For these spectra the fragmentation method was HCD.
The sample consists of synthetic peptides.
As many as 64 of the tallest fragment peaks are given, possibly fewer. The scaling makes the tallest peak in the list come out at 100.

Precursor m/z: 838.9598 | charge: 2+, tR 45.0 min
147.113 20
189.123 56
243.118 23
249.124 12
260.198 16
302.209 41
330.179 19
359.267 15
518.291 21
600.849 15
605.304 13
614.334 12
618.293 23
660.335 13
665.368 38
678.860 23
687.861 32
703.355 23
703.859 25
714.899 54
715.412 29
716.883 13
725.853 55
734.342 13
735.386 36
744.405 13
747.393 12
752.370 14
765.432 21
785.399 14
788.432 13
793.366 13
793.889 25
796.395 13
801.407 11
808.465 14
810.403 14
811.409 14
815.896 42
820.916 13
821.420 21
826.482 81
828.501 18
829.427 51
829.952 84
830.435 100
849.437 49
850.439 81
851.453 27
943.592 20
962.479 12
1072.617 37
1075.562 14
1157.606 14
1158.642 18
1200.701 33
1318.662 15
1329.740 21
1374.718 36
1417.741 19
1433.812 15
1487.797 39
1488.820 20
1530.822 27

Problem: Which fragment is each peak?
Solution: 147.113 [y1 +K], 260.198 [y2 +L], 359.267 [y3 +V], 943.592 [y8], 1072.617 [y9 +E], 1200.701 [y10 +Q], 600.849 [y10^2], 1329.740 [y11 +E], 665.368 [y11^2], 714.899 [y12^2 +V], 765.432 [y13^2 +T], 249.124 [b2 +FT], 605.304 [b5 +VEQ], 734.342 [b6 +E], 1318.662 [b11], 1417.741 [b12 +V], 1530.822 [b13 +L], 330.179 [b3-H2O], 829.427 [b7-H2O], 829.952 [precursor-H2O^2], 830.435 [precursor-NH3^2]

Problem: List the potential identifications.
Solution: FTVEQEIDLKDVLK, confident, 99%